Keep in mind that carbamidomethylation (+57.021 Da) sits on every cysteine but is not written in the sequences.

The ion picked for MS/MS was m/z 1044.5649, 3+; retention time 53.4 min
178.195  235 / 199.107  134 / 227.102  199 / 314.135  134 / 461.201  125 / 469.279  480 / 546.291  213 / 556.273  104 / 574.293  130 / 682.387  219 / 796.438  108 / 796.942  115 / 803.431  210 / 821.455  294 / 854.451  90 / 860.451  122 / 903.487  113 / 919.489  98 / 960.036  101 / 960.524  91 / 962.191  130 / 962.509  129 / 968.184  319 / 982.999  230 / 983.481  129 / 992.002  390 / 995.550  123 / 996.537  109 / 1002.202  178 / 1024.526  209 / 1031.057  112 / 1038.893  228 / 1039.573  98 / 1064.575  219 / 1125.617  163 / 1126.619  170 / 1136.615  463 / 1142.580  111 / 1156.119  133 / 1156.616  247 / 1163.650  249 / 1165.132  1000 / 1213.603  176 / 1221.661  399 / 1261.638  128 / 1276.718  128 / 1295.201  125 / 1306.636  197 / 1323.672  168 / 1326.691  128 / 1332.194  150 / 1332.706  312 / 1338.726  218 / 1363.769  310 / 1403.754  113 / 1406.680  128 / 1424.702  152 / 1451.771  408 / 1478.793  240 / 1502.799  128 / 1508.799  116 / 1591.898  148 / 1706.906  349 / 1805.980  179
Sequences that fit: {"KTPESFLGPNAALVDLDSLVSRPGPTPPGAK": 0.99}
Molecular formula: C140H227N37O44; Monoisotopic mass: 3130.6663 Da; Precursor mass error: +2.1 ppm; Bond coverage: 19 of 30; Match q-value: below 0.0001; Protein match: Epsin-1 (EPN1, Q9Y6I3); Organism: Homo sapiens; Precursor neutral mass: 3130.673 Da
Peak labels: y5 = 469.28; y9 = 821.46; y11 +SR = 1064.58; y12 +V = 1163.65; y13 +L = 1276.72; y14 +S = 1363.77; y14++ = 682.39; y15 +D = 1478.79; y16 +L = 1591.90; y16++ = 796.44; y17 +D = 1706.91; y18 +V = 1805.98; y18++ = 903.49; y19++ +L = 960.04; y20++ +A = 995.55; y21++ +A = 1031.06; y23++ +PN = 1136.62; y24++ +G = 1165.13; y25++ +L = 1221.66; y26++ +F = 1295.20; y27++ +S = 1338.73; y29++ +PE = 1451.77; y29+++ = 968.18; b7 = 803.43; b8 +G = 860.45; b11 +PNA = 1142.58; b12 +A = 1213.60; b13 +L = 1326.69; b22++ = 1156.12; b26++ = 1332.19; y10-NH3 = 960.52; y24-NH3++ = 1156.62; b26-NH3++ = 1323.67; precursor-NH3+++ = 1038.89; internal-TP = 199.11; internal-PE = 227.10; internal-PES = 314.14; internal-PESF = 461.20; y16++ iso1 = 796.94; b26++ iso1 = 1332.71

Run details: The biological source of the sample is Homo sapiens. Recorded for this sample: strain: HEK-293T; material: cells; genotype: Flag-CDK4 overexpression; treatment: anti-Flag immunoprecipitation; time: 48 h after transfection; extract: Flag M2-agarose pull-down, SDS-PAGE. The digesting enzyme was trypsin. Fragment spectra were generated by HCD and measured on Orbitrap Fusion Lumos.